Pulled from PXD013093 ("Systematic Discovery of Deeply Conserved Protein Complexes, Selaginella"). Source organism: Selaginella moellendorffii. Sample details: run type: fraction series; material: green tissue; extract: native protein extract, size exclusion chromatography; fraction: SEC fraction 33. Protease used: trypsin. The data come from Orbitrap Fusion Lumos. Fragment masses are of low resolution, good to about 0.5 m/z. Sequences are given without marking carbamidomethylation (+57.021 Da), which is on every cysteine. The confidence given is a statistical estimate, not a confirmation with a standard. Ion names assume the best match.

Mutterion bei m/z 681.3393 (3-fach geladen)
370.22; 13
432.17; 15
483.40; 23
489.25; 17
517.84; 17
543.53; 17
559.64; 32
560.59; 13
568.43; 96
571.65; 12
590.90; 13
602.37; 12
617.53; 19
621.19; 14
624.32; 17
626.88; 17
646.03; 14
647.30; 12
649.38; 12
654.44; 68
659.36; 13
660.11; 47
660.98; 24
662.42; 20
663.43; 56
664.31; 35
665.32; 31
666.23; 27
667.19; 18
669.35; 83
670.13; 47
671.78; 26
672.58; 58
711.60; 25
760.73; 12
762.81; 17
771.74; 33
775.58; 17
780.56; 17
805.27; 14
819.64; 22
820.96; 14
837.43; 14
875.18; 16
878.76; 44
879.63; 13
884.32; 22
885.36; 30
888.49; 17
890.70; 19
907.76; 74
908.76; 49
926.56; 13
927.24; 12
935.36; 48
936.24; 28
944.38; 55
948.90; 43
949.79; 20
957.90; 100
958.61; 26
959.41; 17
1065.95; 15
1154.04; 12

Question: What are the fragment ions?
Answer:
m/z 370.22: y3 +TLH
m/z 483.40: y4 +I
m/z 711.60: y6 +LD
m/z 907.76: y8 +PV
m/z 819.64: y16²⁺
m/z 884.32: y17²⁺ +E
m/z 957.90: y18²⁺ +F
m/z 489.25: b9²⁺
m/z 517.84: b10²⁺ +G
m/z 568.43: b11²⁺ +T
m/z 780.56: b15²⁺
m/z 944.38: b18²⁺ +ITL
m/z 908.76: y8 M+1

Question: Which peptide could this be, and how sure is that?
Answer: KFEGSM(+15.99)GHSGTPVLDITLH [confident]

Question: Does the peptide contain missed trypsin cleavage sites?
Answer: The sequence shows 1: after K1.